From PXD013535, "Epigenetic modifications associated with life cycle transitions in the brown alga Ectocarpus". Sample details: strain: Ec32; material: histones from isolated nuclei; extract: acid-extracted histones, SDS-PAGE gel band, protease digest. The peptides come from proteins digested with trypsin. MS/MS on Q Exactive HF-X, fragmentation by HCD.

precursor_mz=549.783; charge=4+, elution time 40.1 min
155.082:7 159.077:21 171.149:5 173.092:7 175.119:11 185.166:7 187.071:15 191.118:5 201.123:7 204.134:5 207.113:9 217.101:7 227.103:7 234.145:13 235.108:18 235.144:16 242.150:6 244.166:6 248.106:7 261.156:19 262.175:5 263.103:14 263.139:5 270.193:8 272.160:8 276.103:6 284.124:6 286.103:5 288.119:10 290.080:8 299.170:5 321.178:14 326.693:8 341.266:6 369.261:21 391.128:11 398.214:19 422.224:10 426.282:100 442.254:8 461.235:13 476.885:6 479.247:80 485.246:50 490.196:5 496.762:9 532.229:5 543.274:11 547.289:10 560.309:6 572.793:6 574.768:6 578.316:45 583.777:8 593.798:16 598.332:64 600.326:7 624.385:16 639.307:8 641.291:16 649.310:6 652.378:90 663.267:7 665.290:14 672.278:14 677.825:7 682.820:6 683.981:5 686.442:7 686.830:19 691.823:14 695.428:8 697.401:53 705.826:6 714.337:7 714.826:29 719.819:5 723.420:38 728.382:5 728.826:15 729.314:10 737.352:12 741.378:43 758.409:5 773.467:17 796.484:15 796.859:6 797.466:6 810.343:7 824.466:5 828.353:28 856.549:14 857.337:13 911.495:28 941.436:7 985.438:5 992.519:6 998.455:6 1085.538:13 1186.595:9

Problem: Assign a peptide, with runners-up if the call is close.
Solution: RIVGPEATGETC[Propionamide]DVVISHGGK, 0.90

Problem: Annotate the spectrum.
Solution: 155.082 -> internal GP | 159.077 -> internal TG | 173.092 -> internal AT | 187.071 -> internal GE | 201.123 -> internal IS | 204.134 -> y2 | 227.103 -> internal PE | 248.106 -> internal TC[Propionamide]-CO | 261.156 -> y3 | 270.193 -> b2 | 276.103 -> internal TC[Propionamide] | 284.124 -> internal GPE | 288.119 -> internal TGE | 290.080 -> internal C[Propionamide]D | 326.693 -> b6^2 | 341.266 -> a3 | 369.261 -> b3 | 391.128 -> internal TC[Propionamide]D | 398.214 -> y4 | 426.282 -> b4 | 485.246 -> y5 | 490.196 -> internal TC[Propionamide]DV | 496.762 -> b10-H2O^2 | 543.274 -> y10^2 | 547.289 -> b11-H2O^2 | 593.798 -> y11^2 | 598.332 -> y6 | 624.385 -> a6 | 649.310 -> y12-H2O^2 | 652.378 -> b6 | 677.825 -> y13-H2O^2 | 686.830 -> y13^2 | 691.823 -> b13-H2O^2 | 697.401 -> y7 | 723.420 -> b7 | 737.352 -> y14^2 | 824.466 -> b8 | 911.495 -> y9 | 992.519 -> b10-H2O | 1085.538 -> y10 | 1186.595 -> y11

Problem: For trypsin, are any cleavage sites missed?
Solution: The missed-cleavage count is 1, with no cut after R1.